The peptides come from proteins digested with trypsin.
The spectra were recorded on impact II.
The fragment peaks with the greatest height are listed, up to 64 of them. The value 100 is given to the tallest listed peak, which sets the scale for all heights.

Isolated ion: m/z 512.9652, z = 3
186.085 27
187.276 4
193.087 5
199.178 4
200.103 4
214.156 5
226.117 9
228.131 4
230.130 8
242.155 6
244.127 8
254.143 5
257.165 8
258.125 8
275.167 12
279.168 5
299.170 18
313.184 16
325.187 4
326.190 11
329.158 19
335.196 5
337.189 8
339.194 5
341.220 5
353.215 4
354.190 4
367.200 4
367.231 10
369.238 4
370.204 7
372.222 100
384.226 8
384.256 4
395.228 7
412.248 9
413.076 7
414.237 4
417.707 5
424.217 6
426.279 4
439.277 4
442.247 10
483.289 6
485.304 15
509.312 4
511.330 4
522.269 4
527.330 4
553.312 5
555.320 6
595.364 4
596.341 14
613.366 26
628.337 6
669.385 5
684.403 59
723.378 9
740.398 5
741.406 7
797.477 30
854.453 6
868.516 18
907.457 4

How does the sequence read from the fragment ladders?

At charge 3+, a precursor m/z of 512.9652 gives a neutral mass of 1535.874 Da.

Beginning at water plus a proton (19.018), read the y ions from the C-terminus:
y2 275.167: +256.149 = maybe K + Q; order not shown
y3 372.222: +97.055 = P
y4 485.304: +113.082 = L/I
y5 613.366: +128.062 = Q
y6 684.403: +71.037 = A
y7 797.477: +113.074 = L/I
y8 868.516: +71.039 = A
What is left from the last y ion to MH+: 668.37 = a gap, not read here

b ions, from the N-terminus, starting at a proton (1.007):
b2 186.085: +185.078 = maybe A + N, or G + Q; order not shown
b3 299.170: +113.085 = L/I
b4 412.248: +113.078 = L/I
b5 483.289: +71.041 = A
b7 740.398: +257.109 = maybe A + W, or E + Q; order not shown

From b 483.289, y 868.516 and the neutral mass: 186.08 = W

These steps get as far as [gap 185.078]LLAWALAQLP[gap 256.149], leaving the gaps open. L is written for L/I.

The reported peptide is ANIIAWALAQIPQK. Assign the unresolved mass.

AN accounts for the 185.078 gap (calc. 185.080).
QK accounts for the 256.149 gap (calc. 256.154).
Whole peptide: calculated 1535.882 Da, measured 1535.874.

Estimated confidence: 99%
Annotation: 186.085: b2, 226.117: int PQ, 228.131: int NI, 275.167: y2, 299.170: b3, 313.184: int LAQ, 329.158: int AWA, 372.222: y3, 384.256: a4, 395.228: b4-NH3, 412.248: b4, 483.289: b5, 485.304: y4, 596.341: y5-NH3, 613.366: y5, 684.403: y6, 723.378: b7-NH3, 740.398: b7, 797.477: y7, 868.516: y8